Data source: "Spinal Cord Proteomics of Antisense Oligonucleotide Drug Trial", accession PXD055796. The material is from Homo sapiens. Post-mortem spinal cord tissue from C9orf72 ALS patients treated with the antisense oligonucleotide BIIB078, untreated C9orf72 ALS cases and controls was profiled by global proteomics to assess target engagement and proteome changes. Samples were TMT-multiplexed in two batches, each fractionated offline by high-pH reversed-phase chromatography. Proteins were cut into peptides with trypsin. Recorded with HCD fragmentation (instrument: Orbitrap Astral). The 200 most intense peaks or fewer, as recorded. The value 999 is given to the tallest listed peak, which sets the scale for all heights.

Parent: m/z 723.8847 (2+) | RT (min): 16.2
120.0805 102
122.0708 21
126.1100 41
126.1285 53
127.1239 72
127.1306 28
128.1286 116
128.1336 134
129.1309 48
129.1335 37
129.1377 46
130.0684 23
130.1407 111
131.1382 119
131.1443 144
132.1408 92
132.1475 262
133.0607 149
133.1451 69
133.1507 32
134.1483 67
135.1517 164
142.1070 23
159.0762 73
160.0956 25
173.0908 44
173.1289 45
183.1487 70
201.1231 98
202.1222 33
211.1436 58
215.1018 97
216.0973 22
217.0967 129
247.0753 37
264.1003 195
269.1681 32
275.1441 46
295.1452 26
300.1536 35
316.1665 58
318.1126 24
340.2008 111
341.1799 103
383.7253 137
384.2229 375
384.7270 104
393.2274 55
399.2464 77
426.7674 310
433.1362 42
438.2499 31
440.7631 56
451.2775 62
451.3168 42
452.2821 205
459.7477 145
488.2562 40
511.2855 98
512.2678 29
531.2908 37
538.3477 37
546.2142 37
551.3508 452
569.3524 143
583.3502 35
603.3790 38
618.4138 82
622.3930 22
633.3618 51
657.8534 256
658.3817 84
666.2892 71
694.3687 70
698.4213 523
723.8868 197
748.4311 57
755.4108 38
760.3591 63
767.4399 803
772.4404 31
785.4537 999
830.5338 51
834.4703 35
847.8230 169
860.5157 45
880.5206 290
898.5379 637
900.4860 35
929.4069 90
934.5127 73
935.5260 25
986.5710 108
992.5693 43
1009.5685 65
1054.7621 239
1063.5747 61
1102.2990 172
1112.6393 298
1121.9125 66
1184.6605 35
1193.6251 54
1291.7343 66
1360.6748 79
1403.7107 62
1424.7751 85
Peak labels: 264.10: y2 +MN, 452.28: b1 +[+304.2071]-F, 551.35: b2 +V, 698.42: b3 +F, 785.45: b4 +S, 898.54: b5 +L, 1112.64: b7 +VD, 247.08: y2-17, 318.11: y3-17, 433.14: y4-17, 767.44: b4-18, 880.52: b5-18, 723.89: parent(2+), 173.13: int SL-28, 201.12: int SL, 215.10: int VD, 120.08: immonium F, 126.13: reporter, 127.12: reporter, 127.13: reporter, 128.13: reporter, 128.13: reporter, 129.13: reporter, 129.13: reporter, 129.14: reporter, 130.14: reporter, 131.14: reporter, 131.14: reporter, 132.14: reporter, 132.15: reporter, 133.15: reporter, 133.15: reporter, 134.15: reporter, 135.15: reporter
Rank 1: [+304.2071]-FVFSLVDAMN (99%)
Mods: a TMTpro tag on the N-terminus | Backbone bonds with an ion: 7 of 9 | Measured neutral mass: 1445.755 Da